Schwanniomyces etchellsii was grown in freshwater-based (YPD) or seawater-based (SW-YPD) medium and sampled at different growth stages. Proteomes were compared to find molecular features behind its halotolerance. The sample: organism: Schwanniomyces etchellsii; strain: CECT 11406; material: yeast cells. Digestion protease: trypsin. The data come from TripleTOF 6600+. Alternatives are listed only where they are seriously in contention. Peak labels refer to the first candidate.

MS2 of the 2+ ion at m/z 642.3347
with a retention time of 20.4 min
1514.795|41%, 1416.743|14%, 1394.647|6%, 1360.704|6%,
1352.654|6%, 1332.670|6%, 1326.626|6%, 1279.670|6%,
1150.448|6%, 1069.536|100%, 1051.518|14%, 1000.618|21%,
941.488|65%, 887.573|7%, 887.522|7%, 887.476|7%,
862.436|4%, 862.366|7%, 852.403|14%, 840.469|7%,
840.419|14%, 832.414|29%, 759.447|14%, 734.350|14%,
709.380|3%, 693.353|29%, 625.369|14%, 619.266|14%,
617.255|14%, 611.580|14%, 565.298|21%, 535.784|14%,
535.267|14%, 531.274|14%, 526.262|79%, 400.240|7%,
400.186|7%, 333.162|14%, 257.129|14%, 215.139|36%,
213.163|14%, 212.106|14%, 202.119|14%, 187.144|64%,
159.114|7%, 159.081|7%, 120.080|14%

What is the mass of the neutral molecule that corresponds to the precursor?
Result 1282.655 Da; calc: (m/z − 1.00728) × 2.

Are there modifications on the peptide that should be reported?
No, there is none to report.

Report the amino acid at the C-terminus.
Lysine (K).

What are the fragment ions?
565.298 y5; 693.353 y6 +Q; 840.419 y7 +F; 941.488 y8 +T; 1069.536 y9 +Q; 535.267 y9^2; 215.139 b2 +TI; 1051.518 y9-18; 526.262 y9-18^2; 187.144 a2; 120.080 Imm-F

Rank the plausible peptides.
TIQTFQEFAAK
Match confidence: 99%
Next best: none

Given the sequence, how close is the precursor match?
Calculation gives m/z 642.3352, hence an error of -0.7 ppm.